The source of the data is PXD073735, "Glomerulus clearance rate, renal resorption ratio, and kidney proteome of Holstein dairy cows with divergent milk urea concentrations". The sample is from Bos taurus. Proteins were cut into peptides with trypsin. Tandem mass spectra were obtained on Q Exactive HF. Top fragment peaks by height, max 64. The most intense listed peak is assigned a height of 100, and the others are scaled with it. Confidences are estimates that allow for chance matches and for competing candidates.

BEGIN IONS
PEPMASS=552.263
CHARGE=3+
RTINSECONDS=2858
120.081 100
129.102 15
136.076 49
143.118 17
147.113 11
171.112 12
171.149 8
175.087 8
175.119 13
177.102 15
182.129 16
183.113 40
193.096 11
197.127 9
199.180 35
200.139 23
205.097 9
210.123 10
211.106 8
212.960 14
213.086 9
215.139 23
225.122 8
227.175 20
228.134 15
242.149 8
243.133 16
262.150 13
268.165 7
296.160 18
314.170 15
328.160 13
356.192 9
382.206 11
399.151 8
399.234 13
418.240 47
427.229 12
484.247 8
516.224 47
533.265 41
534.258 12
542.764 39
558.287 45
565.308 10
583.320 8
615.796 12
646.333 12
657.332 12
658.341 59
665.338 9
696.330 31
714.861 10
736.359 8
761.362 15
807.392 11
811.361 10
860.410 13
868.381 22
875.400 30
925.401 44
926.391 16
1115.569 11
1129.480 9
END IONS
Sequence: VAGAGAVGFGGDYDGVSR
Confidence: 0.99
Mods: none
Formula: C71H107N21O25
Theoretical neutral mass: 1653.7747 Da
Matched intensity: 43%
Organism: Bos taurus
Observed mass: 1653.767 Da
Ions assigned:
175.119 y1 +R
262.150 y2 +S
418.240 y4 +GV
533.265 y5 +D
696.330 y6 +Y
811.361 y7 +D
868.381 y8 +G
925.401 y9 +G
1129.480 y11 +GF
171.112 b2 +VA
228.134 b3 +G
356.192 b5 +AG
427.229 b6 +A
583.320 b8 +VG
210.123 b3-18
565.308 b8-18
143.118 a2
200.139 a3
399.234 a6
177.102 int GF-28
205.097 int GF
120.081 imm F
136.076 imm Y